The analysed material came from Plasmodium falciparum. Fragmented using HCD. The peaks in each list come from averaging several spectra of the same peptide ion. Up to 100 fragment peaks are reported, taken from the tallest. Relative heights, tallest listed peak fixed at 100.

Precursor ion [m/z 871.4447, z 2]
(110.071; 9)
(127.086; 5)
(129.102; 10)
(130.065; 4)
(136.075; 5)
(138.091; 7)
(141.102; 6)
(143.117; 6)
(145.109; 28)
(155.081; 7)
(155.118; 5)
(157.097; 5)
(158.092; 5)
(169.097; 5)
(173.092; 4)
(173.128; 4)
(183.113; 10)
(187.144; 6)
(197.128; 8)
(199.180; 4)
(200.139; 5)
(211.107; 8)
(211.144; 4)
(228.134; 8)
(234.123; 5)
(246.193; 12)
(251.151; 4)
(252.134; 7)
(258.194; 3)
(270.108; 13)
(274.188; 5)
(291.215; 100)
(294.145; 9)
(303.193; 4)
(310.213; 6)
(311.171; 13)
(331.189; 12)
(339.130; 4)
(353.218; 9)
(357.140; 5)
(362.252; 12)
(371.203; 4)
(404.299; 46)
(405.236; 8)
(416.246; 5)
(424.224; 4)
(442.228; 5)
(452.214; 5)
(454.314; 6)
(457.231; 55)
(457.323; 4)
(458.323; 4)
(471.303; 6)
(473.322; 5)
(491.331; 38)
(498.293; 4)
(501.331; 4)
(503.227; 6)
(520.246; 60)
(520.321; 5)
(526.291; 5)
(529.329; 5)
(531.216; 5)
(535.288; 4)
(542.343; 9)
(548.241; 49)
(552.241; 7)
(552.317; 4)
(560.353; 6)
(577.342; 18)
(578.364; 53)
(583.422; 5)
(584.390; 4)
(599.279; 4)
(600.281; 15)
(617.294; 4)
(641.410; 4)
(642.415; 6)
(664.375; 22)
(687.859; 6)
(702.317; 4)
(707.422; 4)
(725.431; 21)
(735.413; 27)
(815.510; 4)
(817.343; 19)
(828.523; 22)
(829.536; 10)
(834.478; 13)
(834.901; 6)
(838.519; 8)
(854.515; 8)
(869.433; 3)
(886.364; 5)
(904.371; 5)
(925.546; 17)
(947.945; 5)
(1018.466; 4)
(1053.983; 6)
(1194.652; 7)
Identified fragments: y1 = 291.215, y2 = 404.299, y3 = 491.331, y4 = 578.364, y5 = 725.431, y6 = 838.519, y7 = 925.546, y10 = 1194.652, b1 = 331.189, b3 = 548.241, b5 = 702.317, b6 = 817.343, b7 = 904.371, y1-17 = 274.188, y3-18 = 473.322, y4-18 = 560.353, y5-18 = 707.422, b7-18 = 886.364, a1 = 303.193, a3 = 520.246, PG-28 internal = 127.086, PG internal = 155.081, PGD internal = 270.108, PGDS internal = 357.140, PGDSLF internal = 617.294, cleaved tag = 145.109
Leading candidate: [+144.1021]-WGC[+57.0215]PGDSLFSSIK[+144.1021] (0.99)
Chemical formula: C73[13C]6H120N18[15N]2O22S